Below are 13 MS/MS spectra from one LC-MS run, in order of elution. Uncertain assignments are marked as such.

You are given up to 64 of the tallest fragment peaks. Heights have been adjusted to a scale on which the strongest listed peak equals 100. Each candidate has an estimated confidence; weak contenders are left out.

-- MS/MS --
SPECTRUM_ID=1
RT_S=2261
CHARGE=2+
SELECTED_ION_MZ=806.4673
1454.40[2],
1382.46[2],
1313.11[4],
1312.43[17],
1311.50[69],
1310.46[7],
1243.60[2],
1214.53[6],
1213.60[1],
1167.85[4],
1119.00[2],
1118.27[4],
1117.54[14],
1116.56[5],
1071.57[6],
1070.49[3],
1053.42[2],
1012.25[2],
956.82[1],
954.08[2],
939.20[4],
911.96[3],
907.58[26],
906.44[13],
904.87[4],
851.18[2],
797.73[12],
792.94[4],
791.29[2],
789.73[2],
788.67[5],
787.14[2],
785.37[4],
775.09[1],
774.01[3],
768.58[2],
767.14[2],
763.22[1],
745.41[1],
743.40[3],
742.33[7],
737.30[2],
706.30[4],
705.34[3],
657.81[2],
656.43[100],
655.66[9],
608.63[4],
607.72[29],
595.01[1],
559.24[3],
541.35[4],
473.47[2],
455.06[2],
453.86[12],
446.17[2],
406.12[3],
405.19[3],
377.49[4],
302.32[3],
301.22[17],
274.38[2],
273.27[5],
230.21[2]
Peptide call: (+229.16)-APPPIPPGSQAPPR isolated at M+1
Confidence: low, 40%
Fragment matches: 607.72 y12^2; 301.22 b1; 906.44 y9; 453.86 y9^2; 797.73 p-NH3^2; 655.66 y13^2; 1116.56 y11; 273.27 a1; 405.19 y8^2; 705.34 b5

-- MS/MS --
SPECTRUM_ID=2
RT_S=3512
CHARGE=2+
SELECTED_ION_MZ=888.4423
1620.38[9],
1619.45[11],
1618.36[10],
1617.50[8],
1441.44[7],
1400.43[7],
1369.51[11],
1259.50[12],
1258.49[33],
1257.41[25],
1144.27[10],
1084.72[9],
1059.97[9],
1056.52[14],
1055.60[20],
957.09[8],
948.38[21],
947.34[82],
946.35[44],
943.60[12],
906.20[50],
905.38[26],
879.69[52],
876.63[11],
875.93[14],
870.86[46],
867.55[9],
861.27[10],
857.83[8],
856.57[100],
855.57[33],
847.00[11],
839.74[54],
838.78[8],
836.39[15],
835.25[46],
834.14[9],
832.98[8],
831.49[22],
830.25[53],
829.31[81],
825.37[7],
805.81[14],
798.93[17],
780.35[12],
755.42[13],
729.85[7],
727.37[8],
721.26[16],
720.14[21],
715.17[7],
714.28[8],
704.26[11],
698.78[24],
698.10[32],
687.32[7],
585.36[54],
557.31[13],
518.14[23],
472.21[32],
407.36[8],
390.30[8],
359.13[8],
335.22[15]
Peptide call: (+229.16)-C(+57.02)QPVDLLGAQEC(+57.02)R isolated at M+1
Confidence: medium, 65%
Next best: (+229.16)-C(+57.02)QPVDLLGAQ(+0.98)EC(+57.02)R (very low, 20%); (+229.16)-C(+57.02)Q(+0.98)PVDLLGAQEC(+57.02)R (very low, 10%)
The 1 Da shift has two readings: isotope or deamidation.
Fragment matches (first sequence): 829.31 b5; 830.25 b5+i; 879.69 p-NH3^2; 946.35 y8; 1257.41 y11; 518.14 b2; 720.14 y6; 1055.60 b7; 335.22 y2; 1056.52 b7+i; 714.28 b4

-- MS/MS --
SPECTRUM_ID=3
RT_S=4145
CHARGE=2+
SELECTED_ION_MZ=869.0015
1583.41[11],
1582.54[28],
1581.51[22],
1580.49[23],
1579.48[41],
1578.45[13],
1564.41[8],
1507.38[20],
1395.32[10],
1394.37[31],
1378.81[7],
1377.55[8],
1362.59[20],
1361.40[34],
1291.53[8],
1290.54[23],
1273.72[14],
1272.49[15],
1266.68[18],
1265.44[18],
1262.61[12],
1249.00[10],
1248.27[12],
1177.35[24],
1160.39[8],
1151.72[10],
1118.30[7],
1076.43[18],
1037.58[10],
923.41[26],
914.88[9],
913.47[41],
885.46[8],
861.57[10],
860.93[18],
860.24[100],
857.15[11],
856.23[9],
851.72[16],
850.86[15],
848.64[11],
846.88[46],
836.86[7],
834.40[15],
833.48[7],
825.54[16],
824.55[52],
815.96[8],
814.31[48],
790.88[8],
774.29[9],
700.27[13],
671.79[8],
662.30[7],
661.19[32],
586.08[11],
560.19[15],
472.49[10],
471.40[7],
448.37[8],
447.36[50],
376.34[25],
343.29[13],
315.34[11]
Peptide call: (+229.16)-LQN(+0.98)NNVYTIAK(+229.16)
Confidence: fairly high, 85%
Next best: (+229.16)-LQ(+0.98)NNNVYTIAK(+229.16) (very low, 10%)
The fragments leave the site open.
Calculated mass: 1735.9874 Da
Fragment matches (first sequence): 860.24 p-H2O^2; 824.55 y5; 447.36 y2; 814.31 b5; 913.47 b6; 1361.40 b10; 661.19 y4; 1394.37 y10; 923.41 y6; 376.34 y1; 1177.35 b8; 1290.54 b9; 1362.59 b10+i; 1076.43 b7; 825.54 y5+i; 560.19 y3; 1272.49 b9-H2O; 700.27 b4; 343.29 b1; 1262.61 a9; 315.34 a1; 586.08 b3; 1395.32 y10+i; 1037.58 y7; 1151.72 y8; 1291.53 b9+i; 1160.39 b8-NH3; 448.37 y2+i; 1377.55 y10-NH3; 471.40 b2; 662.30 y4+i

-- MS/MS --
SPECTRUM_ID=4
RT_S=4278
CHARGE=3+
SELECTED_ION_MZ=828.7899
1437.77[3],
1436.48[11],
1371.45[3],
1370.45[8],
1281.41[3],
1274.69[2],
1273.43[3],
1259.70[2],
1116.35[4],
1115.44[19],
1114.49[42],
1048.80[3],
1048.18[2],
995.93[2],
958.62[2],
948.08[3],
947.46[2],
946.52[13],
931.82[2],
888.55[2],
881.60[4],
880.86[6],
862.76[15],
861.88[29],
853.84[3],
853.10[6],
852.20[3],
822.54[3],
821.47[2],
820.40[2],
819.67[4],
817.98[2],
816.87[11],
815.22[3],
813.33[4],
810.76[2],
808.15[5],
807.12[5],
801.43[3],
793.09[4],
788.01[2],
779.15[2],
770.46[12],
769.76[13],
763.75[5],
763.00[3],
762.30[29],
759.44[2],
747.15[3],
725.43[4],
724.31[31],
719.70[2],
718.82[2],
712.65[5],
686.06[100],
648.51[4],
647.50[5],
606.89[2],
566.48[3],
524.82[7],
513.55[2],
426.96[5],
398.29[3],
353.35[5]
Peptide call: (+229.16)-PAPAPVPSPAPPQPVQPGPPGGSR
Confidence: fairly high, 90%
Calculated mass: 2483.3488 Da
Fragment matches: 686.06 y14^2; 1114.49 b10; 724.31 y8; 861.88 y18^2; 762.30 b6; 1115.44 b10+i; 769.76 y16^2; 946.52 b8; 816.87 b15^2; 1436.48 b13; 1370.45 y14; 524.82 y11^2; 880.86 b16^2; 813.33 y17^2; 725.43 y8+i; 852.20 y9; 398.29 b2; 1273.43 y13; 1371.45 y14+i; 718.82 b13^2; 947.46 b8+i

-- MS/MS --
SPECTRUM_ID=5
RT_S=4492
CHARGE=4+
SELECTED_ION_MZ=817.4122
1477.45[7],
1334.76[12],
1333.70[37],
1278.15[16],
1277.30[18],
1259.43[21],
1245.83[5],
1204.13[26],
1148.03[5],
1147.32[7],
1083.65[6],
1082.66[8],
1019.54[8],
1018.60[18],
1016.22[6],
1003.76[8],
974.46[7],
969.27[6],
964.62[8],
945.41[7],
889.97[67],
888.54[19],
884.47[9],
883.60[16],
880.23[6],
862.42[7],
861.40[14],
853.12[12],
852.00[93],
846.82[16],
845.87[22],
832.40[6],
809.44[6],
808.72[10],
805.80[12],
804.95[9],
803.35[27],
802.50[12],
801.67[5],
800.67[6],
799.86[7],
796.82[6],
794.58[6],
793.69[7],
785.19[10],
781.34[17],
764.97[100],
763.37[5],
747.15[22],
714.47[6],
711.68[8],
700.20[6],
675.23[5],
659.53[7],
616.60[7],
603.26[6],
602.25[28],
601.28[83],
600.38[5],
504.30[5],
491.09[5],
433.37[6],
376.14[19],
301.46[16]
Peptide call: (+229.16)-GGPPGQFHDNANGGQN(+0.98)GTVQEIM(+15.99)IPAGK(+229.16)
Confidence: medium, 70%
Next best: (+229.16)-GGPPGQFHDNAN(+0.98)GGQNGTVQEIM(+15.99)IPAGK(+229.16) (very low, 20%)
The fragments leave the site open.
Fragment matches (first sequence): 601.28 y4; 889.97 b16^2; 1333.70 b24^2; 602.25 y4+i; 376.14 y1; 1018.60 b19^2; 1277.30 b23^2; 301.46 y4^2; 861.40 y6; 802.50 y13^2; 711.68 b12^2; 1082.66 b20^2; 862.42 y6+i; 974.46 y7; 799.86 y21^3; 433.37 y2; 832.40 b15^2; 1016.22 y18^2; 714.47 y5; 504.30 y3

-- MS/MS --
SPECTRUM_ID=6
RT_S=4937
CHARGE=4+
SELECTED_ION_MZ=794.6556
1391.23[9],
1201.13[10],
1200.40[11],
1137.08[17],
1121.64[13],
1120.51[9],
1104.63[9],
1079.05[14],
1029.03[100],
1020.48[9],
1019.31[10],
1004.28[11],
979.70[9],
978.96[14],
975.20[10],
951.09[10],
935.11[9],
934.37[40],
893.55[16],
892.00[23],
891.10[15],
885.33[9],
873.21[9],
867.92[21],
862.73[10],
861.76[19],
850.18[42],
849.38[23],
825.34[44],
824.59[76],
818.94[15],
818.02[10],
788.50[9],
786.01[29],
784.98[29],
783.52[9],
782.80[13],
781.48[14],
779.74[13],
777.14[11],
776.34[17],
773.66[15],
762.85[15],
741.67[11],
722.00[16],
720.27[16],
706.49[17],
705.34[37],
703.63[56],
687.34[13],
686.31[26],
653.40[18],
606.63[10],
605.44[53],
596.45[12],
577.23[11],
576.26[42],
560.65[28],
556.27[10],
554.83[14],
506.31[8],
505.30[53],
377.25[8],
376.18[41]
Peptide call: (+229.16)-AIALC(+57.02)HNVTPVYESN(+0.98)GVTDQAEAEK(+229.16)
Confidence: medium, 75%
Fragment matches: 703.63 b11^2; 605.44 b9^2; 505.30 y2; 576.26 y3; 376.18 y1; 705.34 y4; 784.98 b12^2; 849.38 b13^2; 706.49 y4+i; 776.34 y5; 1079.05 b18^2; 554.83 b8^2; 978.96 b16^2; 577.23 y3+i; 1019.31 y7 or b17-H2O^2; 1120.51 y8; 506.31 y2+i; 377.25 y1+i

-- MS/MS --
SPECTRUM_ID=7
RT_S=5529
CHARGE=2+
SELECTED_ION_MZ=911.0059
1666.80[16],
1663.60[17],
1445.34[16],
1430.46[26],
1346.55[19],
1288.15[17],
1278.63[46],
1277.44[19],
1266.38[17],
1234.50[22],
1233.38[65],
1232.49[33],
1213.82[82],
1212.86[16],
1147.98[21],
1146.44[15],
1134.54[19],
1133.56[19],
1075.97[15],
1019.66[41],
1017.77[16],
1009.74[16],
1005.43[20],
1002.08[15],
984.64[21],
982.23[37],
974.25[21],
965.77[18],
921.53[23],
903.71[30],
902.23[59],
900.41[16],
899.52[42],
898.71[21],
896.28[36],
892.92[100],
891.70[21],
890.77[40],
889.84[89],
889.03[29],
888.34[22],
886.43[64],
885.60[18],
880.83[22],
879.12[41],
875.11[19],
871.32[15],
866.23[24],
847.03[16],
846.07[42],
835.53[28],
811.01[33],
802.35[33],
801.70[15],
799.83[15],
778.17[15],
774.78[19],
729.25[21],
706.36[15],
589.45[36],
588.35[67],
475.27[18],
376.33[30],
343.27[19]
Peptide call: (+229.16)-LSLGSDDEADLVK(+229.16) isolated at M+1
Confidence: high, 99%
Calculated mass: 1818.9981 Da
Fragment matches: 588.35 y3; 886.43 y6-NH3; 1232.49 b10; 802.35 b6; 376.33 y1; 343.27 b1; 1277.44 y10; 1133.56 y8; 475.27 y2

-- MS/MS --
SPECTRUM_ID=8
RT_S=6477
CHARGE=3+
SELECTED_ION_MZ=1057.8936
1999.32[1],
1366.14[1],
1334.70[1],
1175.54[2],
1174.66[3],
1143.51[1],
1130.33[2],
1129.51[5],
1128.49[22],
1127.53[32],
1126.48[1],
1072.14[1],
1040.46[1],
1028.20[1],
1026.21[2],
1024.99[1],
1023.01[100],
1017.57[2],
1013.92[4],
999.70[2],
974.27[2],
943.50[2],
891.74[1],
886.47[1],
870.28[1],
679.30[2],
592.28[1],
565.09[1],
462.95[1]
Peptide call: (+229.16)-DASPANTGLAPPPTADQYPSVVLSTDK(+229.16) isolated at M+1
Confidence: fairly high, 90%
Calculated mass: 3169.6549 Da
Fragment matches: 1023.01 y17^2; 1127.53 b10; 1128.49 b10+i; 1174.66 y9; 679.30 y4; 943.50 b8; 1175.54 y9+i; 886.47 b7; 592.28 y3

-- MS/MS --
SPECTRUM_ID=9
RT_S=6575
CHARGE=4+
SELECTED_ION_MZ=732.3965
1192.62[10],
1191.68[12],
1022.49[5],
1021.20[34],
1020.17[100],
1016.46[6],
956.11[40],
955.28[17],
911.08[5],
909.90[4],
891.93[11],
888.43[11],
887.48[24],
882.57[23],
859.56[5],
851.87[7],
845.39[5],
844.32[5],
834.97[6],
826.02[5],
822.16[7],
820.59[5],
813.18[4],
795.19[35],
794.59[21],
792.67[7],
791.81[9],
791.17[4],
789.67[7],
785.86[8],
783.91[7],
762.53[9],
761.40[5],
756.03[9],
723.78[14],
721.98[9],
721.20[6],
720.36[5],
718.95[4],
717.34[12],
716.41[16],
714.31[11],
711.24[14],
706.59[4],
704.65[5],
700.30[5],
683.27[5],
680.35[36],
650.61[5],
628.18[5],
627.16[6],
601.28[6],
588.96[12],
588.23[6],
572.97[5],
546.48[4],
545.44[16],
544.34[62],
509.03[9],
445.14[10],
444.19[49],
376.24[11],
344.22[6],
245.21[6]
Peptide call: (+229.16)-DATGHVLLTDSELSLQEPM(+15.99)VPAK(+229.16) isolated at M+1
Confidence: fairly high, 90%
Calculated mass: 2924.5571 Da
Fragment matches: 1020.17 b17^2; 544.34 y3; 444.19 y6^2; 887.48 y6; 882.57 b15-H2O^2; 955.28 b16^2; 545.44 y3+i; 711.24 b5; 1191.68 b20^2; 891.93 b15^2; 376.24 y1; 888.43 y6+i; 791.81 b13^2; 509.03 y7^2; 834.97 b14^2; 1016.46 y7; 572.97 y8^2

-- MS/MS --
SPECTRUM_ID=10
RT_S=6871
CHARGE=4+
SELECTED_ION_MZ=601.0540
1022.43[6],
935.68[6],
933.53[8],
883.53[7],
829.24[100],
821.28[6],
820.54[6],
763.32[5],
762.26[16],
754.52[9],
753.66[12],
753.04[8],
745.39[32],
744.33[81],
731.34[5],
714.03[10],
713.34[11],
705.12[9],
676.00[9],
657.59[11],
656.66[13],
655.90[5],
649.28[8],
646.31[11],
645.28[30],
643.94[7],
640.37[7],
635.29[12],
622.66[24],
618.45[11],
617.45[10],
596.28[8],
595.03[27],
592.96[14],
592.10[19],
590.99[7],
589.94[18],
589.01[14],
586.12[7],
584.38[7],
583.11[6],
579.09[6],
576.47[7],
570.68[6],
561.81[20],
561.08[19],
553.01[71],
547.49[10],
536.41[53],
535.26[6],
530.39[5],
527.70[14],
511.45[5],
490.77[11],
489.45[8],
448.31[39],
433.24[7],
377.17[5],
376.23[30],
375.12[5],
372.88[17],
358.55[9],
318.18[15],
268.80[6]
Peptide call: (+229.16)-WNDVPC(+57.02)NYNLPYVC(+57.02)K(+229.16) isolated at M+1
Confidence: high, 98%
Calculated mass: 2399.1808 Da
Fragment matches: 829.24 y11^2; 744.33 b4; 536.41 y2; 448.31 y5^2; 745.39 b4+i; 645.28 b3; 376.23 y1; 561.81 y7^2; 318.18 y3^2; 753.66 b10^2; 635.29 y3; 646.31 b3+i; 596.28 p-H2O^4; 883.53 b12^2; 268.80 y2^2; 377.17 y1+i; 530.39 b2

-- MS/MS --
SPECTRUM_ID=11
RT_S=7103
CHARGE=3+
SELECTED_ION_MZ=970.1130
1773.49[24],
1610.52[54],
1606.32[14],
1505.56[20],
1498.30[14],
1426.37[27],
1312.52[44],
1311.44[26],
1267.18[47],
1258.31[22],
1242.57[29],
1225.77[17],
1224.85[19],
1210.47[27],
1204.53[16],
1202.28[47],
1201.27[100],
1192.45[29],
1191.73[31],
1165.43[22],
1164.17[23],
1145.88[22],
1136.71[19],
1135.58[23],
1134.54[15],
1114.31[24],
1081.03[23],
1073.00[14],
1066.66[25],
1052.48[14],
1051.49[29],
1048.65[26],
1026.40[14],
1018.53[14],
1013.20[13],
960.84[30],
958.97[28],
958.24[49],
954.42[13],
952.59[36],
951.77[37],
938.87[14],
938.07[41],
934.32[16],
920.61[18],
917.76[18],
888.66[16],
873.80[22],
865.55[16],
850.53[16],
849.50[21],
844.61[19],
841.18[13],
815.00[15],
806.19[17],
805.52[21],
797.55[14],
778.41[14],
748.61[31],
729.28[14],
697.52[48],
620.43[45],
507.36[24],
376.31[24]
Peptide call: (+229.16)-C(+57.02)EGEC(+57.02)WLFDC(+57.02)GEGTQTQLMK(+229.16) isolated at M+1
Confidence: high, 98%
Calculated mass: 2906.3113 Da
Fragment matches: 1201.27 b18^2; 620.43 y3; 748.61 y4; 1051.49 b6; 507.36 y2; 376.31 y1; 1135.58 y8; 849.50 y5; 1136.71 y8+i; 1052.48 b6+i; 1013.20 y15-H2O^2

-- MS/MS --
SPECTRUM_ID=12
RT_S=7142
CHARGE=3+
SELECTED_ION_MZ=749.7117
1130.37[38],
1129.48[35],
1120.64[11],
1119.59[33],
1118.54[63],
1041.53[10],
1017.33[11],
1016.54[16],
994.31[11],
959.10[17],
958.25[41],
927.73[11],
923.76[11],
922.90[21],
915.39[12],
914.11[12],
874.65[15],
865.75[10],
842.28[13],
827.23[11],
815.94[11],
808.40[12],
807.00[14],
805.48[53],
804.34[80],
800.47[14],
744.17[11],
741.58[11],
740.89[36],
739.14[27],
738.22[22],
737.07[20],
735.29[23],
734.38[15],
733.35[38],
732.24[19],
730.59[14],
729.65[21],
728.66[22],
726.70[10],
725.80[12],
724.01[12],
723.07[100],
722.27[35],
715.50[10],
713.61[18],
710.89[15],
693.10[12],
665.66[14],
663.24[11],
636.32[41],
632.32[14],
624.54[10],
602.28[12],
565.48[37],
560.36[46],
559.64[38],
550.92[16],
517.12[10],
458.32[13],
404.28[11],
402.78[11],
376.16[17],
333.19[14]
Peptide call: (+229.16)-N(+0.98)GTVMAPDLPEM(+15.99)LDLAGTR
Confidence: fairly high, 95%
Calculated mass: 2246.1126 Da
Fragment matches: 804.34 b6; 1118.54 y10; 805.48 b6+i; 958.25 b16^2; 559.64 y10^2; 733.35 b5; 565.48 b9^2; 1129.48 b9; 722.27 y13^2; 1119.59 y10+i; 1016.54 b8; 734.38 b5+i; 333.19 y3; 632.32 y6; 602.28 b4; 808.40 b13^2; 404.28 y4; 517.12 y5

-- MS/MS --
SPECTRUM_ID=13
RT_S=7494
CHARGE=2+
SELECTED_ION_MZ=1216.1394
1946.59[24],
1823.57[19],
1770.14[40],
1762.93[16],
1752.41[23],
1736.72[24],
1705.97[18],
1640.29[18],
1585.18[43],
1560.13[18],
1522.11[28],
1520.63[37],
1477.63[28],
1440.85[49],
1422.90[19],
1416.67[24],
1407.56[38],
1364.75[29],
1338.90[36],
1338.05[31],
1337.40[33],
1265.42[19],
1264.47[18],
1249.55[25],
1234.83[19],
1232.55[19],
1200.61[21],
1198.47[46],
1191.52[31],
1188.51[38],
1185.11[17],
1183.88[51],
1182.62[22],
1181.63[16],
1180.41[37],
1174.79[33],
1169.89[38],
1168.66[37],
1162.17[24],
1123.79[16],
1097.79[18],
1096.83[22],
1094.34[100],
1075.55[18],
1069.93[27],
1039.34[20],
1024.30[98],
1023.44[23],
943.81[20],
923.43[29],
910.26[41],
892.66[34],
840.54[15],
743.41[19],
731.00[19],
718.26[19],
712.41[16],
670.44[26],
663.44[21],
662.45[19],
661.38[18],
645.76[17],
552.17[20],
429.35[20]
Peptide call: (+229.16)-TFGC(+57.02)GSAIASSSLATEWVK(+229.16) isolated at M+1
Confidence: medium, 65%
Fragment matches: 1094.34 b9; 910.26 b7; 1407.56 y11; 1520.63 y12; 1337.40 b12-H2O; 1249.55 y9; 1023.44 b8; 1232.55 y9-NH3; 661.38 y3; 1075.55 y7

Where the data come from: The study covers Homo sapiens and Mus musculus. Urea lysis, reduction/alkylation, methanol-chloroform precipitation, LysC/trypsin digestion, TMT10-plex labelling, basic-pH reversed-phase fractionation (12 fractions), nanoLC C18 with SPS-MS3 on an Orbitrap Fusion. Digestion of the proteins employed trypsin. Peptides were fragmented with CID. MS2 resolution: low (0.5 m/z tolerance).